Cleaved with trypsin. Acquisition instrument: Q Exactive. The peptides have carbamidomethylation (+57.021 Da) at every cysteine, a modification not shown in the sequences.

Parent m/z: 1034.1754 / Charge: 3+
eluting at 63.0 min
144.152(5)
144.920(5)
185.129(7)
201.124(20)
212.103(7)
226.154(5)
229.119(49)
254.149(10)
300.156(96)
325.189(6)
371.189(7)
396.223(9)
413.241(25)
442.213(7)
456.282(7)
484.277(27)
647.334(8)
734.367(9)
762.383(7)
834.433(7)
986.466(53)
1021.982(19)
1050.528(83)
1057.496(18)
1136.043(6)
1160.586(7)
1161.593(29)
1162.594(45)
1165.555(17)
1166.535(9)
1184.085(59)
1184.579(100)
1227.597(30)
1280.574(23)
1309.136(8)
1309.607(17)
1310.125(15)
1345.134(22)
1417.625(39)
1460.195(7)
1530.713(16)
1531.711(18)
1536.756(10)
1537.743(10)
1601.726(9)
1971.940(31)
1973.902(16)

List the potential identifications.
DLALAYSPGVAAPCLAIHDDPATAAEYTAR, high, 99%

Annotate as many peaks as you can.
1050.528 y(10)
1165.555 y(11)
1280.574 y(12)
1417.625 y(13)
1530.713 y(14)
1601.726 y(15)
1971.940 y(18)
986.466 y(18)²⁺
1021.982 y(19)²⁺
1057.496 y(20)²⁺
1184.085 y(23)²⁺
1227.597 y(24)²⁺
1309.136 y(25)²⁺
229.119 b(2)
300.156 b(3)
413.241 b(4)
484.277 b(5)
647.334 b(6)
734.367 b(7)
1160.586 b(23)²⁺
201.124 a(2)
456.282 a(5)
185.129 internal-LA
254.149 internal-PGV
325.189 internal-PGVA
396.223 internal-PGVAA
442.213 internal-APCL
1184.579 y(23)²⁺+i
1531.711 y(14)+i

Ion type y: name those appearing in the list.
y10, y11, y12, y13, y14, y15, y18, y19, y20, y23, y24 and y25.

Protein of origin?
MaeB, NADP-dependent malic enzyme (maeB, Q57DB2), residues 43 to 72.

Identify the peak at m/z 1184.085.
m/z 1184.085 is assigned as y(23)²⁺, that is, the last 23 residues (PGVAAPCLAIHDDPATAAEYTAR), charge 2+.